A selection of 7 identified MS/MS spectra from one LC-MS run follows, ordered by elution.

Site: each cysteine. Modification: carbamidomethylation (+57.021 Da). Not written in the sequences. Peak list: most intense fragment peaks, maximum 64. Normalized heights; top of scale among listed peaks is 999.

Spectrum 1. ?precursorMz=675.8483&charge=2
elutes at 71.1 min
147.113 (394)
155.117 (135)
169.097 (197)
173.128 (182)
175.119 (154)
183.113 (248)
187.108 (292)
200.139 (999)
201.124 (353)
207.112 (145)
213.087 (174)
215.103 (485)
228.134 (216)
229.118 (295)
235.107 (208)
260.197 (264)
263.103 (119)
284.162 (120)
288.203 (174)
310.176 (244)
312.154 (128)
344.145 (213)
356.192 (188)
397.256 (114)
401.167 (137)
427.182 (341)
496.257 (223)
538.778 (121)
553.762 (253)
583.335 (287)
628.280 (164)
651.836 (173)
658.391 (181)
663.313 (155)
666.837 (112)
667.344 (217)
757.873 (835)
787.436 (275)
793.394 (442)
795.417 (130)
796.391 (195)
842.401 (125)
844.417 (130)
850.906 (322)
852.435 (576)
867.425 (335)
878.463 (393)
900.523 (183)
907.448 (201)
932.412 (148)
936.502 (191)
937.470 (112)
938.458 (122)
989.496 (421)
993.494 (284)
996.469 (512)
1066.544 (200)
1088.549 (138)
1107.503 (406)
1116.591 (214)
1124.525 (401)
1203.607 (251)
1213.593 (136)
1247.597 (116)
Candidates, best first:
1. FSSELEQIELR (90%)
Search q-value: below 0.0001
Observed mass: 1349.682 Da
Fragment matches:
147.113 (394) "?"
155.117 (135) "?"
169.097 (197) "?"
173.128 (182) "?"
175.119 (154) "y1"
183.113 (248) "?"
187.108 (292) "?"
200.139 (999) "?"
201.124 (353) "?"
207.112 (145) "a2"
213.087 (174) "?"
215.103 (485) "?"
228.134 (216) "?"
229.118 (295) "?"
235.107 (208) "b2"
260.197 (264) "?"
263.103 (119) "?"
284.162 (120) "?"
288.203 (174) "y2"
310.176 (244) "?"
312.154 (128) "?"
344.145 (213) "?"
356.192 (188) "?"
397.256 (114) "?"
401.167 (137) "?"
427.182 (341) "?"
496.257 (223) "?"
538.778 (121) "?"
553.762 (253) "?"
583.335 (287) "?"
628.280 (164) "?"
651.836 (173) "?"
658.391 (181) "y5"
663.313 (155) "?"
666.837 (112) "precursor-H2O^2"
667.344 (217) "precursor-NH3^2"
757.873 (835) "?"
787.436 (275) "y6"
793.394 (442) "?"
795.417 (130) "?"
796.391 (195) "?"
842.401 (125) "?"
844.417 (130) "?"
850.906 (322) "?"
852.435 (576) "?"
867.425 (335) "?"
878.463 (393) "?"
900.523 (183) "y7"
907.448 (201) "?"
932.412 (148) "?"
936.502 (191) "?"
937.470 (112) "?"
938.458 (122) "?"
989.496 (421) "?"
993.494 (284) "?"
996.469 (512) "?"
1066.544 (200) "?"
1088.549 (138) "?"
1107.503 (406) "?"
1116.591 (214) "y9"
1124.525 (401) "?"
1203.607 (251) "y10"
1213.593 (136) "?"
1247.597 (116) "?"
Probably co-isolated: VDIDAPDVDVHGPDWHLK/3 at m/z 676.67, with y1 147.11, b2 215.10, y2 260.20, y3 397.26, y4 583.34, y6 795.42, y7 852.44, y8 989.50

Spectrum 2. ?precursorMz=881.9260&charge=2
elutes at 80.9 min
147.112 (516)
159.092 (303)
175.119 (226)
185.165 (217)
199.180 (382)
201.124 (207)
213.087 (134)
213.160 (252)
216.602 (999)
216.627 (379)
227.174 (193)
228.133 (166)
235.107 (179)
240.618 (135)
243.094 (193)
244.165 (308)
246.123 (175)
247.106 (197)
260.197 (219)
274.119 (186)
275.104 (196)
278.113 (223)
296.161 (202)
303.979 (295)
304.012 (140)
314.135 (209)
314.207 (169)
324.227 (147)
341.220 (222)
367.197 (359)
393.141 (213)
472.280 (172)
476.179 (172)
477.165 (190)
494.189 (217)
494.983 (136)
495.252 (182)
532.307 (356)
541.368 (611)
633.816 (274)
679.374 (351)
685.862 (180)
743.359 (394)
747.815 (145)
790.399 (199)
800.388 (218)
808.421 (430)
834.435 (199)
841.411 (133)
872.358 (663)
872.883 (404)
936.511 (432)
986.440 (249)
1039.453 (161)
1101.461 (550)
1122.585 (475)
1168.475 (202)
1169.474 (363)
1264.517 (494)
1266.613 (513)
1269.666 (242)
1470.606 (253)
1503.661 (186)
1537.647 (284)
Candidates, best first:
1. YNDTFWKEFGTNIK (99%)
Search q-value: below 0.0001
Observed mass: 1761.837 Da
Fragment matches:
147.112 (516) "y1"
159.092 (303) "imm W"
175.119 (226) "?"
185.165 (217) "?"
199.180 (382) "?"
201.124 (207) "?"
213.087 (134) "?"
213.160 (252) "?"
216.602 (999) "?"
216.627 (379) "?"
227.174 (193) "?"
228.133 (166) "?"
235.107 (179) "?"
240.618 (135) "?"
243.094 (193) "?"
244.165 (308) "?"
246.123 (175) "?"
247.106 (197) "?"
260.197 (219) "y2"
274.119 (186) "?"
275.104 (196) "?"
278.113 (223) "b2"
296.161 (202) "?"
303.979 (295) "?"
304.012 (140) "?"
314.135 (209) "?"
314.207 (169) "?"
324.227 (147) "?"
341.220 (222) "?"
367.197 (359) "?"
393.141 (213) "b3"
472.280 (172) "?"
476.179 (172) "b4-H2O"
477.165 (190) "b4-NH3"
494.189 (217) "b4"
494.983 (136) "?"
495.252 (182) "?"
532.307 (356) "y5"
541.368 (611) "?"
633.816 (274) "?"
679.374 (351) "y6"
685.862 (180) "y11^2"
743.359 (394) "y12^2"
747.815 (145) "?"
790.399 (199) "y7-H2O"
800.388 (218) "y13^2"
808.421 (430) "y7"
834.435 (199) "?"
841.411 (133) "?"
872.358 (663) "?"
872.883 (404) "?"
936.511 (432) "y8"
986.440 (249) "?"
1039.453 (161) "?"
1101.461 (550) "?"
1122.585 (475) "y9"
1168.475 (202) "?"
1169.474 (363) "?"
1264.517 (494) "?"
1266.613 (513) "?"
1269.666 (242) "y10"
1470.606 (253) "?"
1503.661 (186) "b12"
1537.647 (284) "?"

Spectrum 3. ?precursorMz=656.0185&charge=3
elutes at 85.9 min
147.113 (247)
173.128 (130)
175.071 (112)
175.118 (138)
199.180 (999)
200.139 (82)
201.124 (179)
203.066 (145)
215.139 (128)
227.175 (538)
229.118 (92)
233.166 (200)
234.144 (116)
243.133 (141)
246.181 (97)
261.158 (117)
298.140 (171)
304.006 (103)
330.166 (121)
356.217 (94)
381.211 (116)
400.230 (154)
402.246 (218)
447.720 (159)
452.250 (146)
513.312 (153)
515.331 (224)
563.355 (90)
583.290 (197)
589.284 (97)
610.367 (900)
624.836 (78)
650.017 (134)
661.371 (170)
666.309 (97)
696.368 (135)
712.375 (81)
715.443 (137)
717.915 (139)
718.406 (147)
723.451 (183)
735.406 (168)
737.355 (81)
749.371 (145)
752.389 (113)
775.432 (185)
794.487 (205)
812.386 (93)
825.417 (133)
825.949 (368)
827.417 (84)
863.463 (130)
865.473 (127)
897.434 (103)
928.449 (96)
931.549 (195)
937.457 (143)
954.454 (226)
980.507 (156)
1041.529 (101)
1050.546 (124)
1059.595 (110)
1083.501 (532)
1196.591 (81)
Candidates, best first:
1. DSLTDLYVQHAIPLPQR (99%)
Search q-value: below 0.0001
Observed mass: 1965.034 Da
Fragment matches:
147.113 (247) "?"
173.128 (130) "?"
175.071 (112) "a2"
175.118 (138) "y1"
199.180 (999) "?"
200.139 (82) "?"
201.124 (179) "?"
203.066 (145) "b2"
215.139 (128) "?"
227.175 (538) "?"
229.118 (92) "?"
233.166 (200) "?"
234.144 (116) "?"
243.133 (141) "?"
246.181 (97) "?"
261.158 (117) "?"
298.140 (171) "b3-H2O"
304.006 (103) "?"
330.166 (121) "internal LTD"
356.217 (94) "?"
381.211 (116) "?"
400.230 (154) "y3"
402.246 (218) "?"
447.720 (159) "?"
452.250 (146) "?"
513.312 (153) "y4"
515.331 (224) "?"
563.355 (90) "?"
583.290 (197) "?"
589.284 (97) "?"
610.367 (900) "y5"
624.836 (78) "?"
650.017 (134) "precursor-H2O^3"
661.371 (170) "y11^2"
666.309 (97) "?"
696.368 (135) "?"
712.375 (81) "?"
715.443 (137) "?"
717.915 (139) "y12^2"
718.406 (147) "?"
723.451 (183) "y6"
735.406 (168) "?"
737.355 (81) "?"
749.371 (145) "?"
752.389 (113) "?"
775.432 (185) "y13^2"
794.487 (205) "y7"
812.386 (93) "?"
825.417 (133) "?"
825.949 (368) "y14^2"
827.417 (84) "?"
863.463 (130) "?"
865.473 (127) "?"
897.434 (103) "?"
928.449 (96) "?"
931.549 (195) "y8"
937.457 (143) "?"
954.454 (226) "?"
980.507 (156) "?"
1041.529 (101) "?"
1050.546 (124) "?"
1059.595 (110) "y9"
1083.501 (532) "?"
1196.591 (81) "?"
Probably co-isolated: LLEEEIMAFSK/2 at m/z 655.34, with y1 147.11, b2 227.18, y2 234.14, b3 356.22, y3 381.21, y4 452.25, y5 583.29, y7 825.42, y8 954.45, y9 1083.50, y10 1196.59

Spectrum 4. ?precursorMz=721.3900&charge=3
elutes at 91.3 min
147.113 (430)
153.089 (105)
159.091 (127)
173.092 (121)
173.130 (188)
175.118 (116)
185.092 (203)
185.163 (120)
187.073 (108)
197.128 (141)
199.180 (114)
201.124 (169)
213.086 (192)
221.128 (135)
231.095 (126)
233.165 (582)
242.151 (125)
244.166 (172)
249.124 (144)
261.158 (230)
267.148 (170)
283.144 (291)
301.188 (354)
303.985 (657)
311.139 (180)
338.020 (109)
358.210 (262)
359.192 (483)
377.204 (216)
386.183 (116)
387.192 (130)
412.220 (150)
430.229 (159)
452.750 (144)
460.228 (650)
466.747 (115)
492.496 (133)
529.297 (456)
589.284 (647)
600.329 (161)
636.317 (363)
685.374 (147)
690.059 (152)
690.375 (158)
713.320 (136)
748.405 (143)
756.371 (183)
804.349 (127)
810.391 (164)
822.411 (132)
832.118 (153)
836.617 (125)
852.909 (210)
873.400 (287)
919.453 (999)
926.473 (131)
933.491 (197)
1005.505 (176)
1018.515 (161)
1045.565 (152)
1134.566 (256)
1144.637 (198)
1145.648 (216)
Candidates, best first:
1. FKLPPGEYIVVPSTFEPNK (90%)
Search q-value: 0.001
Observed mass: 2161.148 Da
Fragment matches:
147.113 (430) "y1"
153.089 (105) "?"
159.091 (127) "?"
173.092 (121) "?"
173.130 (188) "?"
175.118 (116) "?"
185.092 (203) "?"
185.163 (120) "?"
187.073 (108) "?"
197.128 (141) "?"
199.180 (114) "?"
201.124 (169) "?"
213.086 (192) "?"
221.128 (135) "?"
231.095 (126) "?"
233.165 (582) "?"
242.151 (125) "?"
244.166 (172) "?"
249.124 (144) "?"
261.158 (230) "y2"
267.148 (170) "?"
283.144 (291) "?"
301.188 (354) "?"
303.985 (657) "?"
311.139 (180) "?"
338.020 (109) "?"
358.210 (262) "y3"
359.192 (483) "?"
377.204 (216) "?"
386.183 (116) "?"
387.192 (130) "?"
412.220 (150) "?"
430.229 (159) "?"
452.750 (144) "?"
460.228 (650) "y8^2"
466.747 (115) "b8^2"
492.496 (133) "?"
529.297 (456) "?"
589.284 (647) "?"
600.329 (161) "?"
636.317 (363) "?"
685.374 (147) "?"
690.059 (152) "?"
690.375 (158) "?"
713.320 (136) "?"
748.405 (143) "?"
756.371 (183) "?"
804.349 (127) "?"
810.391 (164) "?"
822.411 (132) "y7"
832.118 (153) "?"
836.617 (125) "?"
852.909 (210) "?"
873.400 (287) "?"
919.453 (999) "y8"
926.473 (131) "?"
933.491 (197) "?"
1005.505 (176) "?"
1018.515 (161) "y9"
1045.565 (152) "b9"
1134.566 (256) "?"
1144.637 (198) "b10"
1145.648 (216) "b10 isotope"

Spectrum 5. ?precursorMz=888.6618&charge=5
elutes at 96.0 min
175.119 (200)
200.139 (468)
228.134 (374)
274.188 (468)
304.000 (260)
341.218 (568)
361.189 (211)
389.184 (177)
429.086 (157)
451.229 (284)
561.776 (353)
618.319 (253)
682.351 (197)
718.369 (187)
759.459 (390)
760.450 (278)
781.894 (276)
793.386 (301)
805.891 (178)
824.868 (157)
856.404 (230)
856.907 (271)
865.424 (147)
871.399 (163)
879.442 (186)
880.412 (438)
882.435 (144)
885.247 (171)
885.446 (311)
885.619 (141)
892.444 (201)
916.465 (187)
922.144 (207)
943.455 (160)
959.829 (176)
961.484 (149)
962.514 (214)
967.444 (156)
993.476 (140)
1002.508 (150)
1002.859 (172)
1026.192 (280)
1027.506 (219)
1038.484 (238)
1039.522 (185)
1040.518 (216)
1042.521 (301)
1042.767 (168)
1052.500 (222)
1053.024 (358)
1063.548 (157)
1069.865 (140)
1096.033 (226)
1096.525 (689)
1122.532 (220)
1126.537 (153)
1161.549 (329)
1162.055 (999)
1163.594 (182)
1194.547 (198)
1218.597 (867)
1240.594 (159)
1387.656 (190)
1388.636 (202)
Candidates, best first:
1. KLHDEEIQELQAQIQEQHVQIDMDVSKPDLTAALRDVR (90%)
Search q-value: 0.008
Observed mass: 4438.273 Da
Fragment matches:
175.119 (200) "y1"
200.139 (468) "?"
228.134 (374) "?"
274.188 (468) "y2"
304.000 (260) "?"
341.218 (568) "internal VQI"
361.189 (211) "?"
389.184 (177) "?"
429.086 (157) "?"
451.229 (284) "?"
561.776 (353) "b9^2"
618.319 (253) "b10^2"
682.351 (197) "b11^2"
718.369 (187) "?"
759.459 (390) "?"
760.450 (278) "?"
781.894 (276) "b13^2"
793.386 (301) "?"
805.891 (178) "?"
824.868 (157) "?"
856.404 (230) "?"
856.907 (271) "?"
865.424 (147) "b7"
871.399 (163) "?"
879.442 (186) "y23^3"
880.412 (438) "?"
882.435 (144) "?"
885.247 (171) "precursor-NH3^5"
885.446 (311) "precursor-NH3^5 isotope"
885.619 (141) "?"
892.444 (201) "?"
916.465 (187) "?"
922.144 (207) "y24^3"
943.455 (160) "?"
959.829 (176) "y25^3"
961.484 (149) "?"
962.514 (214) "?"
967.444 (156) "?"
993.476 (140) "?"
1002.508 (150) "y26^3"
1002.859 (172) "?"
1026.192 (280) "y27^3"
1027.506 (219) "?"
1038.484 (238) "?"
1039.522 (185) "?"
1040.518 (216) "?"
1042.521 (301) "?"
1042.767 (168) "?"
1052.500 (222) "?"
1053.024 (358) "?"
1063.548 (157) "y19-NH3^2"
1069.865 (140) "?"
1096.033 (226) "?"
1096.525 (689) "?"
1122.532 (220) "b9"
1126.537 (153) "?"
1161.549 (329) "?"
1162.055 (999) "?"
1163.594 (182) "?"
1194.547 (198) "?"
1218.597 (867) "b10-NH3"
1240.594 (159) "?"
1387.656 (190) "?"
1388.636 (202) "?"

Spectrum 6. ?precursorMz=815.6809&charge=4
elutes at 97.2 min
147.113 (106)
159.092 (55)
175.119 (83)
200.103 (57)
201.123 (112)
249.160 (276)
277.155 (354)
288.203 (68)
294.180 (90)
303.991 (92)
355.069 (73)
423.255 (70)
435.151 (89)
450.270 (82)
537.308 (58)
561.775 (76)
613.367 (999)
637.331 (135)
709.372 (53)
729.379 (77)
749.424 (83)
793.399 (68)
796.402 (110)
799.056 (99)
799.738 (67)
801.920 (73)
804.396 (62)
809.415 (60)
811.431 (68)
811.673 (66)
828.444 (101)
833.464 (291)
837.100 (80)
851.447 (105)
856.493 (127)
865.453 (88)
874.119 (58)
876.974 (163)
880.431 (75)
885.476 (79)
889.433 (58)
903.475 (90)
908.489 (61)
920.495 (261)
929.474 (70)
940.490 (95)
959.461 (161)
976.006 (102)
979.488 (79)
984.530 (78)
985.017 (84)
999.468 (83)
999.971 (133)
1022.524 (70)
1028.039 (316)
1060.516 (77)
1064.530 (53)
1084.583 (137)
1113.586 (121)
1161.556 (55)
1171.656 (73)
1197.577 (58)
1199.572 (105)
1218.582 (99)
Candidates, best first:
1. LERPVIHIDQTGENVLVETLNHELYEAK (90%)
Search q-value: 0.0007
Observed mass: 3258.694 Da
Fragment matches:
147.113 (106) "y1"
159.092 (55) "?"
175.119 (83) "?"
200.103 (57) "?"
201.123 (112) "y2-NH3"
249.160 (276) "?"
277.155 (354) "?"
288.203 (68) "?"
294.180 (90) "?"
303.991 (92) "?"
355.069 (73) "?"
423.255 (70) "b7^2"
435.151 (89) "?"
450.270 (82) "?"
537.308 (58) "b9^2"
561.775 (76) "?"
613.367 (999) "?"
637.331 (135) "?"
709.372 (53) "?"
729.379 (77) "?"
749.424 (83) "?"
793.399 (68) "b14-NH3^2"
796.402 (110) "?"
799.056 (99) "?"
799.738 (67) "?"
801.920 (73) "b14^2"
804.396 (62) "?"
809.415 (60) "?"
811.431 (68) "precursor-NH3^4"
811.673 (66) "?"
828.444 (101) "?"
833.464 (291) "?"
837.100 (80) "?"
851.447 (105) "b15^2"
856.493 (127) "?"
865.453 (88) "?"
874.119 (58) "?"
876.974 (163) "?"
880.431 (75) "?"
885.476 (79) "?"
889.433 (58) "y7"
903.475 (90) "?"
908.489 (61) "?"
920.495 (261) "?"
929.474 (70) "?"
940.490 (95) "?"
959.461 (161) "?"
976.006 (102) "?"
979.488 (79) "y17^2"
984.530 (78) "?"
985.017 (84) "?"
999.468 (83) "?"
999.971 (133) "?"
1022.524 (70) "?"
1028.039 (316) "?"
1060.516 (77) "?"
1064.530 (53) "?"
1084.583 (137) "?"
1113.586 (121) "?"
1161.556 (55) "?"
1171.656 (73) "?"
1197.577 (58) "?"
1199.572 (105) "y21-NH3^2"
1218.582 (99) "?"

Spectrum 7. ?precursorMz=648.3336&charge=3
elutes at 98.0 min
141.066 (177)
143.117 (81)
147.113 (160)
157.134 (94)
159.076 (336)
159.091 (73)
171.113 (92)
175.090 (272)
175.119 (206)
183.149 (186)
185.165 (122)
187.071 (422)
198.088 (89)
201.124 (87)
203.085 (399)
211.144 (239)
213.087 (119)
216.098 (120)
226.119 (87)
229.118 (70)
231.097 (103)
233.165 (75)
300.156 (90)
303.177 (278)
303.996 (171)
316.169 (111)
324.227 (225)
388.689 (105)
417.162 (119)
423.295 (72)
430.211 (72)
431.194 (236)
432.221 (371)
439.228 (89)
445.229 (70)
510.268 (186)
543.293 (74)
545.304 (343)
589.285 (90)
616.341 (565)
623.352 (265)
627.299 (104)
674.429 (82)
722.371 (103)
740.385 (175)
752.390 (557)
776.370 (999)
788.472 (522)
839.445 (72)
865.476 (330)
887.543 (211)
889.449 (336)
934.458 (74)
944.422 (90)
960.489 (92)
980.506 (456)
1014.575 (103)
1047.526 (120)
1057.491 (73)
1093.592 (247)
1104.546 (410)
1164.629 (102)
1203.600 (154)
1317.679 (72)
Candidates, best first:
1. GEETPIIVGSALCALEQR (99%)
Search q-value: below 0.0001
Observed mass: 1941.979 Da
Fragment matches:
141.066 (177) "?"
143.117 (81) "?"
147.113 (160) "?"
157.134 (94) "?"
159.076 (336) "a2"
159.091 (73) "?"
171.113 (92) "?"
175.090 (272) "?"
175.119 (206) "y1"
183.149 (186) "internal PI-CO"
185.165 (122) "?"
187.071 (422) "b2"
198.088 (89) "internal GSA-H2O"
201.124 (87) "?"
203.085 (399) "?"
211.144 (239) "internal PI"
213.087 (119) "internal ET-H2O"
216.098 (120) "internal GSA"
226.119 (87) "?"
229.118 (70) "?"
231.097 (103) "internal ET"
233.165 (75) "?"
300.156 (90) "y5-NH3^2"
303.177 (278) "y2"
303.996 (171) "?"
316.169 (111) "?"
324.227 (225) "internal PII"
388.689 (105) "y6^2"
417.162 (119) "b4"
423.295 (72) "internal PIIV"
430.211 (72) "?"
431.194 (236) "?"
432.221 (371) "y3"
439.228 (89) "?"
445.229 (70) "y7^2"
510.268 (186) "?"
543.293 (74) "?"
545.304 (343) "y4"
589.285 (90) "?"
616.341 (565) "y5"
623.352 (265) "?"
627.299 (104) "b6"
674.429 (82) "?"
722.371 (103) "b7-H2O"
740.385 (175) "b7"
752.390 (557) "?"
776.370 (999) "y6"
788.472 (522) "?"
839.445 (72) "b8"
865.476 (330) "?"
887.543 (211) "?"
889.449 (336) "y7"
934.458 (74) "?"
944.422 (90) "?"
960.489 (92) "y8"
980.506 (456) "?"
1014.575 (103) "?"
1047.526 (120) "y9"
1057.491 (73) "?"
1093.592 (247) "?"
1104.546 (410) "y10"
1164.629 (102) "?"
1203.600 (154) "y11"
1317.679 (72) "?"

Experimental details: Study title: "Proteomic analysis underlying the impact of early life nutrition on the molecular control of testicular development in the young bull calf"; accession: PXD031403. Sample from Bos taurus. Sample conditions: material: testes parenchyma. Proteolysis: trypsin. Recorded with HCD fragmentation (instrument: Q Exactive).